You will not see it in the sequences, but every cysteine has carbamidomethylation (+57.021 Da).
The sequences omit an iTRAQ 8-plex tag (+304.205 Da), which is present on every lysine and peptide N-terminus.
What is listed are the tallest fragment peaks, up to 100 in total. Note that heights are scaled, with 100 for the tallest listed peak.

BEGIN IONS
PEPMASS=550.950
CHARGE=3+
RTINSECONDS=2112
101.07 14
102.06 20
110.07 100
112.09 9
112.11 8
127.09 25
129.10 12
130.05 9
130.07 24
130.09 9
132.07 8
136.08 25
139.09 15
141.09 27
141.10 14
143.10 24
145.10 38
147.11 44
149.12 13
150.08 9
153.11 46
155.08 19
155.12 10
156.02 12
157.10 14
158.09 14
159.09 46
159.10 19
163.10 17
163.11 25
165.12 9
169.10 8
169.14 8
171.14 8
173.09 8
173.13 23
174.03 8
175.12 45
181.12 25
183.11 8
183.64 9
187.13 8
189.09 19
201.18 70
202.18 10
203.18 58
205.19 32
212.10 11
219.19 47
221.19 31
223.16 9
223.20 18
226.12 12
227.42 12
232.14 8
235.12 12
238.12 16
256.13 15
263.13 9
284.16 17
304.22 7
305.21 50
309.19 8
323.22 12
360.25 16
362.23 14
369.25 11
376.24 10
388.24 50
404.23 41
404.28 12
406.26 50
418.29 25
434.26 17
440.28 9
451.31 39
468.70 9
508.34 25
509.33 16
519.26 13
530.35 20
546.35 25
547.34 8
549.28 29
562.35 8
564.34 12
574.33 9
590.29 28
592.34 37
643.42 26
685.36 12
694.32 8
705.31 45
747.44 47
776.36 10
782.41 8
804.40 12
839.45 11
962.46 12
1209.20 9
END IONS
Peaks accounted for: 112.09: imm. R-NH3 | 158.09: y1-NH3 | 159.09: imm. W | 175.12: y1 | 232.14: y2 | 404.23: y4 | 406.26: b1 | 519.26: y5 | 564.34: a2 | 574.33: b2-H2O | 590.29: y6 | 592.34: b2 | 705.31: y7 | 962.46: y10
Likeliest peptide: TWPGTVDADTAGR [very strong]
Modifications: only the fixed ones; Elemental formula: C64[13C]7H111N20[15N]O24; Calculated mass: 1649.8316 Da; Matched intensity: 18%; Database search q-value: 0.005; Precursor neutral mass: 1649.828 Da

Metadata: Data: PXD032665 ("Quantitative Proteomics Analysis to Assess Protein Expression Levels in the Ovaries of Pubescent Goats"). Derived from Capra hircus. Sample conditions: strain: Anhui white goat; material: ovary; itraq mix: prepubertal and pubertal ovaries. Enzyme: trypsin. The experiment used Q Exactive HF as its mass spectrometer.